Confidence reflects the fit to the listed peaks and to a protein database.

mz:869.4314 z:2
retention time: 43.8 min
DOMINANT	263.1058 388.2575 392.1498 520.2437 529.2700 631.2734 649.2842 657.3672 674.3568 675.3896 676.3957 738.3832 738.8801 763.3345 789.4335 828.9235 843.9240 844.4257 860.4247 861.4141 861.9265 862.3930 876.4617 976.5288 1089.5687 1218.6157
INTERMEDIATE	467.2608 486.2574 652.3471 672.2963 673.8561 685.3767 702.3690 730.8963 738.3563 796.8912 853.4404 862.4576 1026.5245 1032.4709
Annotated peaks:
- 263.1058: b2
- 388.2575: y3
- 392.1498: b3
- 520.2437: b4
- 631.2734: b5-H2O
- 649.2842: b5
- 673.8561: y11(2+)
- 674.3568: y11(2+)+i
- 675.3896: y5
- 738.3832: y12(2+)
- 738.8801: y12(2+)+i
- 763.3345: b6
- 789.4335: y6
- 860.4247: precursor-H2O(2+)
- 862.3930: b7
- 876.4617: y7
- 1089.5687: y9
- 1218.6157: y10
ID: FDEKENVSNC(pam)IQLK
Assignment confidence: 0.99
Modifications: propionamide on C10
Calculated mass: 1736.8403 Da
Precursor error: +4.5 ppm
Intensity explained: 54%
Bonds covered: 9 of 13
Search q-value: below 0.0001
Source protein: Malignant T-cell-amplified sequence 1 (MCTS1, Q9ULC4)
Residues: 5-18
Neutral mass: 1736.848 Da

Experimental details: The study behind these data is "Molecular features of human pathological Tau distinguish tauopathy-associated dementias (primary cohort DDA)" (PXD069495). The sample under study is from Homo sapiens. Proteins were proteolysed with trypsin. What were the spectra measured on? timsTOF Pro.